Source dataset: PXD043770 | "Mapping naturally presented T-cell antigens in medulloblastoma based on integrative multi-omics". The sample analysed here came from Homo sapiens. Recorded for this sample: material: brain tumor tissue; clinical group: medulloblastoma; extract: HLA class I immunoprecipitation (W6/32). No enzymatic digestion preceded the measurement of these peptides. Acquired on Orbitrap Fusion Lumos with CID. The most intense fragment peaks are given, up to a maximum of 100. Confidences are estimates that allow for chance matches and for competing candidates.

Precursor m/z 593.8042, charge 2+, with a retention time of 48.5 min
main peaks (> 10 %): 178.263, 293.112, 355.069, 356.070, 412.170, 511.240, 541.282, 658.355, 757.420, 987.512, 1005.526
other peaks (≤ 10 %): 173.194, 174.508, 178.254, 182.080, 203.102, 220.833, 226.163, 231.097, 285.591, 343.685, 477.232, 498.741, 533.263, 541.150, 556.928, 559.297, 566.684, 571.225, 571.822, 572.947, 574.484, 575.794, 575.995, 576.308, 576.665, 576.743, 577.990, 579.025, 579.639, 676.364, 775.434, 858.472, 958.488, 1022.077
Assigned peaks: y1+ +Y (182.080) | y3+ +TE (412.170) | y4+ +V (511.240) | y8+ (958.488) | b6+ (676.364) | b7+ +V (775.434) | b9+ +TE (1005.526) | y2-H2O+ (293.112) | b6-H2O+ (658.355) | b7-H2O+ (757.420) | b8-H2O+ (858.472) | b9-H2O+ (987.512)
Best match: EVYKGVVTEY
Estimated probability: 90%
Modifications: none | Theoretical neutral mass: 1185.5918 Da | Precursor error: +1.8 ppm | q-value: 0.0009 | Protein match: Nucleoside diphosphate kinase homolog 7 (NME7, Q9Y5B8) | Location: 286-295 | Protein's organism: Homo sapiens